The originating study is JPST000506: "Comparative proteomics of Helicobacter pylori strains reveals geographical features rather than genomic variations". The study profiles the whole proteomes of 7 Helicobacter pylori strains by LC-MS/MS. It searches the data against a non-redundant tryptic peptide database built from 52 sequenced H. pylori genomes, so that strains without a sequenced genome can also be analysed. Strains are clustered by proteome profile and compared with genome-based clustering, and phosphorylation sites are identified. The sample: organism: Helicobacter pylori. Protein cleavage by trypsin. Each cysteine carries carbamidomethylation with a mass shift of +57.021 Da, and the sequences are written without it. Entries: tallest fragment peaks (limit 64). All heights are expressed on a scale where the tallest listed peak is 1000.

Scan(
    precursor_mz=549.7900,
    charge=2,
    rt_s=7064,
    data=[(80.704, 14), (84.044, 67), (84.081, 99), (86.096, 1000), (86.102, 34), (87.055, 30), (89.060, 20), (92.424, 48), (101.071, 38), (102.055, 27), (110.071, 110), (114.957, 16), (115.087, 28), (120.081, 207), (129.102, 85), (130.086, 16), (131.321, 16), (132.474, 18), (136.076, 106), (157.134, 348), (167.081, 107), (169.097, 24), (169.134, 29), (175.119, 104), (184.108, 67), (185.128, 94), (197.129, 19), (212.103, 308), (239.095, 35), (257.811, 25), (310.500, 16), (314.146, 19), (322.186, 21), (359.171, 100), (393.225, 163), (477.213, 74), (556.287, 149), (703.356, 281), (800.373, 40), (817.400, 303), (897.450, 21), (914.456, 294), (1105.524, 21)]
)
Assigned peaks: 86.096: Imm-L/I, 87.055: Imm-N, 120.081: Imm-F, 136.076: Imm-Y, 157.134: a2, 175.119: y1, 184.108: int PN-CO, 185.128: b2, 212.103: int PN, 322.186: y2, 359.171: int PNF, 393.225: y3, 556.287: y4, 703.356: y5, 800.373: y6-NH3, 817.400: y6, 914.456: y7
Proposed sequence: ALPNFYAFR 99%
Modifications: none
Chemical formula: C54H75N13O12
Calculated monoisotopic mass: 1097.5658 Da
Precursor mass error: -0.3 ppm
Matched intensity: 78%
Order not shown by the fragments: A1-L2